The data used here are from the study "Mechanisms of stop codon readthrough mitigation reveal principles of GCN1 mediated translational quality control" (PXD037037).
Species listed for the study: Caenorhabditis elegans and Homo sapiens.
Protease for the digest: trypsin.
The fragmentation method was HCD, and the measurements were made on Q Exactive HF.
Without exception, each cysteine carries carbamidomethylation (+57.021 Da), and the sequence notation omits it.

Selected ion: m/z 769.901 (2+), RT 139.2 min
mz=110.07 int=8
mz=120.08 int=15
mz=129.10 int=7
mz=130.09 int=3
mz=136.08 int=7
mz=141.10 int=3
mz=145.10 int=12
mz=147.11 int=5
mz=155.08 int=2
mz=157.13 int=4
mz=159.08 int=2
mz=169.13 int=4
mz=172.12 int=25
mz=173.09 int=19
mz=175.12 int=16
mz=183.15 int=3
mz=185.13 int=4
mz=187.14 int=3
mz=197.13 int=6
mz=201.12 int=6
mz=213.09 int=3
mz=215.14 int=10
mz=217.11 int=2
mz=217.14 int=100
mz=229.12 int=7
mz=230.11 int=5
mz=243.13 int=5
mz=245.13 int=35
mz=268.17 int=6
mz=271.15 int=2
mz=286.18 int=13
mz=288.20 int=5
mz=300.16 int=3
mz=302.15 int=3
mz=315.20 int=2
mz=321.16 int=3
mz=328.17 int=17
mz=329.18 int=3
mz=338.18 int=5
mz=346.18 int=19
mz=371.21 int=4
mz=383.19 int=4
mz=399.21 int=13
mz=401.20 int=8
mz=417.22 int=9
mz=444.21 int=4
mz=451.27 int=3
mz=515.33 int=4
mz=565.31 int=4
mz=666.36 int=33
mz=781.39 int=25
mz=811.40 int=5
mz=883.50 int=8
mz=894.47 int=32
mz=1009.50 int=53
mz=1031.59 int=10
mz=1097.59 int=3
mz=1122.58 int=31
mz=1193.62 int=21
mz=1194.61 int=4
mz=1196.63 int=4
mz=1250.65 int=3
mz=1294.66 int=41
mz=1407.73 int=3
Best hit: MITALDIDTNLYR
Certainty: very strong, 99%
Mods: none | Molecular formula: C67H111N17O22S | Calculated monoisotopic mass: 1537.7810 Da | Backbone bonds with an ion: 11 of 12 | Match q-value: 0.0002 | Protein match: Myosin-11 (nmy-1, Q20641) | Order not fixed by the main ion series: M1-I2
Interpreted peaks: 136.08 is imm. Y, 145.10 is internal-TA-CO, 155.08 is internal-TA-H2O, 157.13 is internal-AL-CO, 173.09 is internal-TA, 175.12 is y(1), 185.13 is internal-AL, 187.14 is internal-IT-CO, 197.13 is internal-IT-H2O, 201.12 is internal-LD-CO, 215.14 is internal-IT, 217.14 is a(2), 229.12 is internal-LD, 245.13 is b(2), 268.17 is internal-ITA-H2O, 286.18 is internal-ITA, 300.16 is internal-ALD, 321.16 is y(2)-NH3, 328.17 is b(3)-H2O, 338.18 is y(2), 346.18 is b(3), 399.21 is b(4)-H2O, 401.20 is internal-TALD, 417.22 is b(4), 444.21 is internal-IDTN, 451.27 is y(3), 565.31 is y(4), 666.36 is y(5), 781.39 is y(6), 894.47 is y(7), 1009.50 is y(8), 1122.58 is y(9), 1193.62 is y(10), 1294.66 is y(11)
Further peaks fit a co-eluting peptide: TGAIVDVPVGDGLLGR (2+, m/z 769.93): 159.08 is b(2), 230.11 is b(3), 515.33 is y(5), 883.50 is y(9), 1097.59 is y(11)